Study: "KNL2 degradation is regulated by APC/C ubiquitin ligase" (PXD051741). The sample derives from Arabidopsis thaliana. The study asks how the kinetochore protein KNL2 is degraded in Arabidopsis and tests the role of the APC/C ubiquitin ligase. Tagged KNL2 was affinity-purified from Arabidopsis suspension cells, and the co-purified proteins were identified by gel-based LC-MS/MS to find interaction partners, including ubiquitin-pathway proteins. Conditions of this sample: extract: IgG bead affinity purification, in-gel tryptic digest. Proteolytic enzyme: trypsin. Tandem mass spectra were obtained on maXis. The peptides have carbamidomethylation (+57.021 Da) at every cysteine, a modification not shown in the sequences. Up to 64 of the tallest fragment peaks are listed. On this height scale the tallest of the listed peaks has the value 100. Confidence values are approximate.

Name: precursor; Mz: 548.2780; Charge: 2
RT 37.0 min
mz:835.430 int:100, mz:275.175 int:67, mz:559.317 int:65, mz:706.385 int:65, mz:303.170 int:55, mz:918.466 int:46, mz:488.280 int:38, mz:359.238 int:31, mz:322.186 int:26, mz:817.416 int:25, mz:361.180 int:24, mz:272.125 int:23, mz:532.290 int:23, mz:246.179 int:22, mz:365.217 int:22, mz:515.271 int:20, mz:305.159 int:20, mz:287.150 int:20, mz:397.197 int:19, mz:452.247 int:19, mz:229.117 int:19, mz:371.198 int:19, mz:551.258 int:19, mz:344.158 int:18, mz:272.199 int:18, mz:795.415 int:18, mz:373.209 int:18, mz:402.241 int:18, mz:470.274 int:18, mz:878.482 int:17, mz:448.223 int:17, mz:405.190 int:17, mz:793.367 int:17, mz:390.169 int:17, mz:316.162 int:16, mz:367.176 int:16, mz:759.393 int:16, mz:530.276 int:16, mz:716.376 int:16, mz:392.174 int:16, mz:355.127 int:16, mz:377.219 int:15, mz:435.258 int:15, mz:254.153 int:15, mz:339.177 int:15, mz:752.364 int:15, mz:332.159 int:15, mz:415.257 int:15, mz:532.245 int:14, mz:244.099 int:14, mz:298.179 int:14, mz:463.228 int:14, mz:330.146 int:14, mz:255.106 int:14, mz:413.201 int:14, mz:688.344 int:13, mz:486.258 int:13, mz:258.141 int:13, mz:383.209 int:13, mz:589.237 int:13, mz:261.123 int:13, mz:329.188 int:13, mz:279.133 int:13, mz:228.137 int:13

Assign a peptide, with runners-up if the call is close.
LM(ox)EFAEALR
Assignment confidence: 99%
Alternative assignments: nothing close

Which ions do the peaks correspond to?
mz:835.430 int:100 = y7, mz:275.175 int:67 = ?, mz:559.317 int:65 = y5, mz:706.385 int:65 = y6, mz:303.170 int:55 = ?, mz:918.466 int:46 = y8-CH4SO, mz:488.280 int:38 = y4, mz:359.238 int:31 = y3, mz:322.186 int:26 = ?, mz:817.416 int:25 = y7-H2O, mz:361.180 int:24 = ?, mz:272.125 int:23 = AEA internal, mz:532.290 int:23 = ?, mz:246.179 int:22 = ?, mz:365.217 int:22 = ?, mz:515.271 int:20 = ?, mz:305.159 int:20 = ?, mz:287.150 int:20 = ?, mz:397.197 int:19 = ?, mz:452.247 int:19 = ?, mz:229.117 int:19 = ?, mz:371.198 int:19 = ?, mz:551.258 int:19 = ?, mz:344.158 int:18 = ?, mz:272.199 int:18 = ?, mz:795.415 int:18 = ?, mz:373.209 int:18 = ?, mz:402.241 int:18 = ?, mz:470.274 int:18 = y4-H2O, mz:878.482 int:17 = ?, mz:448.223 int:17 = ?, mz:405.190 int:17 = ?, mz:793.367 int:17 = ?, mz:390.169 int:17 = b3, mz:316.162 int:16 = ?, mz:367.176 int:16 = ?, mz:759.393 int:16 = ?, mz:530.276 int:16 = ?, mz:716.376 int:16 = ?, mz:392.174 int:16 = ?, mz:355.127 int:16 = ?, mz:377.219 int:15 = ?, mz:435.258 int:15 = ?, mz:254.153 int:15 = ?, mz:339.177 int:15 = ?, mz:752.364 int:15 = ?, mz:332.159 int:15 = ?, mz:415.257 int:15 = ?, mz:532.245 int:14 = ?, mz:244.099 int:14 = ?, mz:298.179 int:14 = ?, mz:463.228 int:14 = ?, mz:330.146 int:14 = ?, mz:255.106 int:14 = ?, mz:413.201 int:14 = ?, mz:688.344 int:13 = ?, mz:486.258 int:13 = ?, mz:258.141 int:13 = ?, mz:383.209 int:13 = ?, mz:589.237 int:13 = ?, mz:261.123 int:13 = b2, mz:329.188 int:13 = ?, mz:279.133 int:13 = ?, mz:228.137 int:13 = ?

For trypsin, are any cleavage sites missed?
It has none.